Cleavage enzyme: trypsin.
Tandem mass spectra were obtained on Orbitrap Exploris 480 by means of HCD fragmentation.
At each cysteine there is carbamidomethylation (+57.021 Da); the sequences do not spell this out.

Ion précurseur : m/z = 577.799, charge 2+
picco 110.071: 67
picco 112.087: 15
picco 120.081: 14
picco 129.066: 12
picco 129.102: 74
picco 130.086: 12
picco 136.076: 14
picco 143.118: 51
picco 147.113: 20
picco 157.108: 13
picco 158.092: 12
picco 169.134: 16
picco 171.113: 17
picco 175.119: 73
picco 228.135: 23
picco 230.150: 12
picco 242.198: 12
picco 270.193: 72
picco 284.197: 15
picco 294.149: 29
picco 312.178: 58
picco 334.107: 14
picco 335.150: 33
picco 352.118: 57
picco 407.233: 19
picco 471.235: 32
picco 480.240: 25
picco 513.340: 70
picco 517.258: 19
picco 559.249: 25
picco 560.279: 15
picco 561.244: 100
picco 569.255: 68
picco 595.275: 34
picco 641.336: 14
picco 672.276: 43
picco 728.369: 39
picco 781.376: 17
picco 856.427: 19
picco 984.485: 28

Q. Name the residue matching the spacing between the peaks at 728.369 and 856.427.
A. The gap is 128.058, which matches glutamine (Q), residue mass 128.059.

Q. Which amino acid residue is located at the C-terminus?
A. R, arginine.

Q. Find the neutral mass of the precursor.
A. It is 1153.583 Da, since (m/z − 1.00728) × 2 gives that value.

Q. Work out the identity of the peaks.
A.
- 175.119: y1 +R
- 312.178: y2 +H
- 641.336: y5 +TLD
- 728.369: y6 +S
- 856.427: y7 +Q
- 984.485: y9 +GA
- 171.113: b2 +GI
- 228.135: b3 +G
- 157.108: y1-H2O
- 158.092: y1-NH3
- 143.118: a2
- 110.071: imm H
- 112.087: imm R-NH3

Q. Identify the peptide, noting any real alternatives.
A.
1. GIGAQSTLDHR (confidence 99%)